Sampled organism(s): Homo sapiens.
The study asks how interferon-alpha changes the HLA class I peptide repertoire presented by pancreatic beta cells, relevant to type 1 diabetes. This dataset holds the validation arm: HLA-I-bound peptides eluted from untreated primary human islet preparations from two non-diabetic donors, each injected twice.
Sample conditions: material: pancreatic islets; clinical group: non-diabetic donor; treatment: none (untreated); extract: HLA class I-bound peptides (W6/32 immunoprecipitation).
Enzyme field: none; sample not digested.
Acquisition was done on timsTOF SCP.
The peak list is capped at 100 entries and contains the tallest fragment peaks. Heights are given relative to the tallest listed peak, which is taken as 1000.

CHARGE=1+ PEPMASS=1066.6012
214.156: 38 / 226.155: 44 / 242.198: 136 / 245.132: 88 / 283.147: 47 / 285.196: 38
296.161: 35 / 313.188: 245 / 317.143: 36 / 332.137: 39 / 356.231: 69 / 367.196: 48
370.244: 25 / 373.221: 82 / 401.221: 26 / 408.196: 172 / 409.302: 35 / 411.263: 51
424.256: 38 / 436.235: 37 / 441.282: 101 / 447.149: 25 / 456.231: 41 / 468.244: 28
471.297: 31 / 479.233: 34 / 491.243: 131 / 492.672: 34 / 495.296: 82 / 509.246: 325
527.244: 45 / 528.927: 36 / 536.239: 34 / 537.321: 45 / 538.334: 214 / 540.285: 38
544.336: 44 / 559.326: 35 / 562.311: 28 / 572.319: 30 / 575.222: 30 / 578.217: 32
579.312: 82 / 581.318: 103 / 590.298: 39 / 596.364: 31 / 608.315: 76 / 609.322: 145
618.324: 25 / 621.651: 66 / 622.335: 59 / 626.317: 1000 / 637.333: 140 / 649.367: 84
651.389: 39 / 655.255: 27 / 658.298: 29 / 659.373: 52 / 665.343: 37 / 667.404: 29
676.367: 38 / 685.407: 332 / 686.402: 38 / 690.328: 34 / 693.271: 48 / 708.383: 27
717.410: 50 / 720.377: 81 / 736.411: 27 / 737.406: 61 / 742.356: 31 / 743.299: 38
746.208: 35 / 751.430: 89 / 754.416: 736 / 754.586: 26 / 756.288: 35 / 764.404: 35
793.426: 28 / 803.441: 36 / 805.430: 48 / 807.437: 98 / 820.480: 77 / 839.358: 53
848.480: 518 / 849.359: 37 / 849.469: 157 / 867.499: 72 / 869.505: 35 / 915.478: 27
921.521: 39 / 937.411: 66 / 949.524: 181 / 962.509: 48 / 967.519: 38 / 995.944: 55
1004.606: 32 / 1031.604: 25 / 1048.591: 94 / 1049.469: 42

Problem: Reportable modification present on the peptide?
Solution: No, nothing to report.

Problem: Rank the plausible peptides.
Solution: AQIKPFYTV
Match confidence: 99%

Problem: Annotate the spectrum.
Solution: 226.155 [KP internal], 245.132 [PF internal], 285.196 [a3], 313.188 [b3], 370.244 [QIK internal], 373.221 [KPF internal], 408.196 [PFY internal], 424.256 [b4-NH3], 441.282 [b4], 509.246 [PFYT internal], 538.334 [b5], 608.315 [y5-H2O], 626.317 [y5], 667.404 [b6-H2O], 685.407 [b6], 686.402 [b6 13C], 736.411 [y6-H2O], 754.416 [y6], 820.480 [a7], 848.480 [b7], 849.469 [b7 13C], 867.499 [y7], 921.521 [a8], 949.524 [b8], 1048.591 [precursor-H2O]

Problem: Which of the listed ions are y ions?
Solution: y5, y6 and y7.